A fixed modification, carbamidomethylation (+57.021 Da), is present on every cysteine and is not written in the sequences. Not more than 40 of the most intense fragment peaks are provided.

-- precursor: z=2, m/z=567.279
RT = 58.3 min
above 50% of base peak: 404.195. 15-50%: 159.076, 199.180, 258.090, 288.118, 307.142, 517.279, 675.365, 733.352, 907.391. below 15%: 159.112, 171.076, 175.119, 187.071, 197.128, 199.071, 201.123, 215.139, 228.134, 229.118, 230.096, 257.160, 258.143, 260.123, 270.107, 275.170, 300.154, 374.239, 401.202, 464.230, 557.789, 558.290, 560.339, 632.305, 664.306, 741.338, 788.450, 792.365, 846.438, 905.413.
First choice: TGEITDIPCK
ID confidence: firm, 99%
PTMs: only the fixed ones
Molecular formula: C47H80N12O18S
Intensity explained: 64%
Cleavages seen: 7 of 9
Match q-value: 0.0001
From protein: Thioredoxin reductase (trxB, Q5LUZ9)
Protein positions: 227-236
Protein's organism: Ruegeria pomeroyi
Measured neutral mass: 1132.543 Da
Interpreted peaks:
159.076 → b2+
187.071 → int GE
197.128 → int IT-H2O
201.123 → int DI-CO
215.139 → int IT
229.118 → int DI
230.096 → int PC-CO
258.090 → int PC
260.123 → a3+
270.107 → b3-H2O+
288.118 → b3+
300.154 → int GEI
307.142 → y2+
401.202 → b4+
404.195 → y3+
517.279 → y4+
632.305 → y5+
733.352 → y6+
846.438 → y7+
Likely interfering peptide: QSELDSVVQK/2 at m/z 566.79, with y2+ 275.170, y3+ 374.239, y5+ 560.339, y6+ 675.365, y7+ 788.450

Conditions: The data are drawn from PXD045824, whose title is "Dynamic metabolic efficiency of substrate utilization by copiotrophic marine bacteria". Species in the dataset: Alteromonas macleodii and Ruegeria pomeroyi DSS-3. The sample was digested using trypsin. MS/MS acquired on Orbitrap Fusion.